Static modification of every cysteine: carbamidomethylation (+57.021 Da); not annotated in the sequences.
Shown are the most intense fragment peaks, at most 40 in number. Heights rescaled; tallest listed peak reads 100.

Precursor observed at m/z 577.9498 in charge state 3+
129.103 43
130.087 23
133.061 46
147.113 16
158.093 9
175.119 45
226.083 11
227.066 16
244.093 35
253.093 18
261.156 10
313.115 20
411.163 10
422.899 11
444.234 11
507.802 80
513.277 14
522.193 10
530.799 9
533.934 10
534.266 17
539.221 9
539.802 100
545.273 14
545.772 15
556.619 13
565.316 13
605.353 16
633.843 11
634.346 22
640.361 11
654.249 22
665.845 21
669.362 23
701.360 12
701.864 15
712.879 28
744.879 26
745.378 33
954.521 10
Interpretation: DQSAHDPVGRPIM[Oxidation]HR, confident, 99%
Modified residues: oxidation on M13
Elemental formula: C71H114N26O23S
Mass error: +0.3 ppm
Share of listed intensity explained: 67%
Cleavages seen: 6 of 14
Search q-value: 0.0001
Protein: Xanthine dehydrogenase/oxidase (LOC115577014, A0A671YSL1)
Residues: 557-571
Residues the ladder does not order: D1-Q2, P7-H14
Interpreted peaks: 539.802 (y9^2) | 507.802 (y9-CH4SO^2) | 175.119 (y1) | 244.093 (b2) | 745.378 (y13^2 iso1) | 712.879 (y13-CH4SO^2) | 744.879 (y13^2) | 669.362 (y12-CH4SO^2) | 654.249 (b6) | 665.845 (y11^2) | 313.115 (b3-H2O) | 253.093 (internal HD) | 605.353 (y5-CH4SO) | 227.066 (b2-NH3) | 701.864 (y12^2 iso1) | 556.619 (precursor-CH4SO^3) | 701.360 (y12^2) | 226.083 (b2-H2O) | 633.843 (y11-CH4SO^2) | 411.163 (internal SAHD) | 522.193 (b5-NH3) | 539.221 (b5) | 158.093 (y1-NH3)

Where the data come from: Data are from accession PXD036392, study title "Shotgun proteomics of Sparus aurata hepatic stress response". Sample: Sparus aurata. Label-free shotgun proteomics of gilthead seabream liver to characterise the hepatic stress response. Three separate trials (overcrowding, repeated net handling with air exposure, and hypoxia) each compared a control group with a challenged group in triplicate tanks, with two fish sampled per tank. Conditions of this sample: material: liver; trial: overcrowding; time: 54 days. The peptides come from proteins digested with trypsin. What were the spectra measured on? Q Exactive.